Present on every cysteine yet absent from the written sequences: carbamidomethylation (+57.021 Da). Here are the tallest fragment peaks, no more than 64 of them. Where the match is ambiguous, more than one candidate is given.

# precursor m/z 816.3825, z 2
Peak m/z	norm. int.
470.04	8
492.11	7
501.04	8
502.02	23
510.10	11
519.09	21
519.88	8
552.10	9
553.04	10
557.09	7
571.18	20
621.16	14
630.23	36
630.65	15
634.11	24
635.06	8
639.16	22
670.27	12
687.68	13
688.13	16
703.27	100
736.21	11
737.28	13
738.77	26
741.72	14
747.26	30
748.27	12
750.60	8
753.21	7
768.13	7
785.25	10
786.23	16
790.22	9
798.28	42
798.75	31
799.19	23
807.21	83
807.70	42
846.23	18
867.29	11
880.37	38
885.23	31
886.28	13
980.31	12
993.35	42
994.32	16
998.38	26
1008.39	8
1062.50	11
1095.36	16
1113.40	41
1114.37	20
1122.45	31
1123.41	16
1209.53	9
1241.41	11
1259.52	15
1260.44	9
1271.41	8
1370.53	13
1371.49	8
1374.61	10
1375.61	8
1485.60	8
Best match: GTVDHEFVLDQEDK - almost certain
Modified residues: none
Chemical formula: C70H106N18O27
Precursor error: +1.8 ppm
Share of listed intensity explained: 57%
Bond coverage: 12 of 13
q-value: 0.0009
Neutral mass: 1630.750 Da
Peaks accounted for: 492.11 b5-H2O, 510.10 b5, 519.09 y4, 557.09 b10++, 621.16 b6-H2O, 630.23 y10++, 634.11 y5, 635.06 y5 M+1, 639.16 b6, 687.68 y11++, 737.28 y12++, 747.26 y6, 748.27 y6 M+1, 768.13 b7-H2O, 786.23 b7, 807.21 p-H2O++, 846.23 y7, 867.29 b8-H2O, 885.23 b8, 886.28 b8 M+1, 980.31 b9-H2O, 993.35 y8, 994.32 y8 M+1, 998.38 b9, 1095.36 b10-H2O, 1113.40 b10, 1114.37 b10 M+1, 1122.45 y9, 1123.41 y9 M+1, 1241.41 b11, 1259.52 y10, 1260.44 y10 M+1, 1370.53 b12, 1371.49 b12 M+1, 1374.61 y11, 1375.61 y11 M+1, 1485.60 b13

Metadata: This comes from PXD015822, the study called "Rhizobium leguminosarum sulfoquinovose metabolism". Organism(s): Rhizobium cf. leguminosarum. Sample details: material: whole cell lysate; treatment: sulfoquinovose. Digestion protease: trypsin. Instrument = LTQ Orbitrap Elite; fragmentation = CID. MS2 resolution: low (0.5 m/z tolerance).